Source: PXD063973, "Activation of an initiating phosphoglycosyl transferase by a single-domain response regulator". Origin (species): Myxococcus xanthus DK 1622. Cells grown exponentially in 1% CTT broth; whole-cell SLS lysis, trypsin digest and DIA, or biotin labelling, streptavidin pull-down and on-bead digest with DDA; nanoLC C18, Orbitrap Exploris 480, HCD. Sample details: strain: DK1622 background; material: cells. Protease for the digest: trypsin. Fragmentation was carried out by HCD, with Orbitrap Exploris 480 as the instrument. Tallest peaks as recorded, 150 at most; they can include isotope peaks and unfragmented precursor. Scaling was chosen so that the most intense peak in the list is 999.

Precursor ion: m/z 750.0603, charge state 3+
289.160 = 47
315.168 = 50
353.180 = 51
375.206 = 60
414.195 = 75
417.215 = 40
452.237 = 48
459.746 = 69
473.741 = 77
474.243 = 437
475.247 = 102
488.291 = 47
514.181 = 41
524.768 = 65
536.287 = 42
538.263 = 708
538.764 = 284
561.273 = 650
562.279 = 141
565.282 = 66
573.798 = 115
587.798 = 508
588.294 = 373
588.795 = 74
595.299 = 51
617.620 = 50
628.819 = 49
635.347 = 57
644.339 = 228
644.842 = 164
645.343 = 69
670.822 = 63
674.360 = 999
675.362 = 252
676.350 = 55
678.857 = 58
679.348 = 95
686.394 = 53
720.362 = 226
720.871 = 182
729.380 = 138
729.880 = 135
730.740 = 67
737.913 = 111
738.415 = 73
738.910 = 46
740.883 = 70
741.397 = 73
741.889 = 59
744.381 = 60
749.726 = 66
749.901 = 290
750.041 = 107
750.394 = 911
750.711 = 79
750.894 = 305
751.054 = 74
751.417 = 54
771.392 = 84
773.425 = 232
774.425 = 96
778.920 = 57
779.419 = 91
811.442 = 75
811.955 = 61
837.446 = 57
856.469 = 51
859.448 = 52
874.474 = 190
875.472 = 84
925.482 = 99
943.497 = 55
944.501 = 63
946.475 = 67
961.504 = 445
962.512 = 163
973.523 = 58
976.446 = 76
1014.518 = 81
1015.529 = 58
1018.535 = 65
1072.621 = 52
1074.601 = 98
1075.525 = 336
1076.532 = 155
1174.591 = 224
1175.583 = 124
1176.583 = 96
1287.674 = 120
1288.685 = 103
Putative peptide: VGDPQQHALEVLSTVLSGQGGR
Conf.: high, 99%
Close rivals: -
PTMs: none
Theoretical neutral mass: 2247.1608 Da
Mass error: -0.7 ppm
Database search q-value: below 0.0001
Species: Myxococcus xanthus
Precursor neutral mass: 2247.159 Da
Order not fixed by the main ion series: V1-L9, G20-R22
Fragment ions: 289.16 (y3), 417.22 (y4), 473.74 (b9^2), 474.24 (y5), 475.25 (y5 M+1), 538.26 (b10^2), 538.76 (b10^2 M+1), 561.27 (y6), 562.28 (y6 M+1), 587.80 (b11^2), 588.29 (b11^2 M+1), 588.80 (b11^2 M+2), 644.34 (b12^2), 644.84 (b12^2 M+1), 645.34 (b12^2 M+2), 674.36 (y7), 675.36 (internal PQQHAL), 678.86 (b13-H2O^2), 679.35 (b13-NH3^2), 729.38 (b14-H2O^2), 729.88 (b14-H2O^2 M+1), 744.38 (precursor-NH3^3), 773.43 (y8), 774.43 (y8 M+1), 778.92 (b15-H2O^2), 779.42 (b15-H2O^2 M+1), 856.47 (y9-H2O), 874.47 (y9), 875.47 (y9 M+1), 943.50 (y10-H2O), 944.50 (y10-H2O M+1), 946.48 (b9), 961.50 (y10), 962.51 (y10 M+1), 1074.60 (y11), 1075.53 (b10), 1076.53 (b10 M+1), 1174.59 (b11), 1287.67 (b12), 1288.69 (b12 M+1)